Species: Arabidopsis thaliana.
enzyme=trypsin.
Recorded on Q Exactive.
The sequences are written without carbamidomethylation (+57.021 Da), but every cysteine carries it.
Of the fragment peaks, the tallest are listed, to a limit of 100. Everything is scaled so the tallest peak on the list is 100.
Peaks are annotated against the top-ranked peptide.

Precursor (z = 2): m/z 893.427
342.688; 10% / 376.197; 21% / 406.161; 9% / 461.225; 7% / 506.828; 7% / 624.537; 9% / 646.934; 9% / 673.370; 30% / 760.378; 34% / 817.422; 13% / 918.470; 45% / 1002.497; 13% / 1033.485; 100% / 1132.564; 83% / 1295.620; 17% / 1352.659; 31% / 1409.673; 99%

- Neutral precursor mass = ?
  The calculation (m/z − 1.00728) × 2 returns 1784.839 Da.

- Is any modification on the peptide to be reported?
  None.

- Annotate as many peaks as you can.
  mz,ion
376.197,y4
673.370,y7 +PTV
817.422,y9 +GS
918.470,y10 +T
1033.485,y11 +D
1132.564,y12 +V
1295.620,y13 +Y
1352.659,y14 +G
1409.673,y15 +G
760.378,y16-H2O++

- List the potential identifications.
  FTQGGYVDTGSPTVGSGR
Certainty: confident

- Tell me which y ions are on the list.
  y4, y7, y9, y10, y11, y12, y13, y14 and y15.

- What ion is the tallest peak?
  The ion y11 gives the peak at m/z 1033.485; it corresponds to the last 11 residues (DTGSPTVGSGR), charge 1+.

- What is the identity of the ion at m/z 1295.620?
  The ion observed at m/z 1295.620 is y13. It represents the last 13 residues (YVDTGSPTVGSGR), charge 1+.